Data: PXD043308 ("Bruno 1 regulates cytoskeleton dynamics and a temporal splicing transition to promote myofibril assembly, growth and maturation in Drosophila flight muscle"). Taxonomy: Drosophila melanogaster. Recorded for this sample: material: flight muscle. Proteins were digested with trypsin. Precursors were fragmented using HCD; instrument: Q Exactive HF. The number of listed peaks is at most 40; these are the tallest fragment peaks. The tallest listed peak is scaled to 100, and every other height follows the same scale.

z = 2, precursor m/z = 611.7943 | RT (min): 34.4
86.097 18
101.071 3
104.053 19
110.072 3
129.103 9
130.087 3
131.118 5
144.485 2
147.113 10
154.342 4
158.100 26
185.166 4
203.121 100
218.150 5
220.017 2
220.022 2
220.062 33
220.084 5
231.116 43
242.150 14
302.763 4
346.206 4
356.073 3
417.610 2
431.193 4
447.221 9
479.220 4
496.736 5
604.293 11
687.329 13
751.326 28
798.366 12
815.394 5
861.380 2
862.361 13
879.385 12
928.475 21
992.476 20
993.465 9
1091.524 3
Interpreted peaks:
a2: 203.12
b2: 231.12
y6: 751.33
y8-CH4SO: 928.48
y8: 992.48
Imm-M: 104.05
Imm-L/I: 86.10
int LQ: 242.15
y7-NH3: 862.36
y6-CH4SO: 687.33
y7: 879.39
y5: 604.29
y1: 147.11
y1-H2O: 129.10
y2: 218.15
y8^2: 496.74
y3: 346.21
y7-H2O^2: 431.19
y1-NH3: 130.09
y9: 1091.52
Imm-Q: 101.07
y7-H2O: 861.38
Proposed sequence: MVLQM[+15.9949]EEQAK 99%
Calculated monoisotopic mass: 1221.5733 Da | Error: +0.6 ppm | Cleavages seen: 8 of 9 | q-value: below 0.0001 | Species: Drosophila melanogaster | Precursor neutral mass: 1221.574 Da | Order not shown by the fragments: none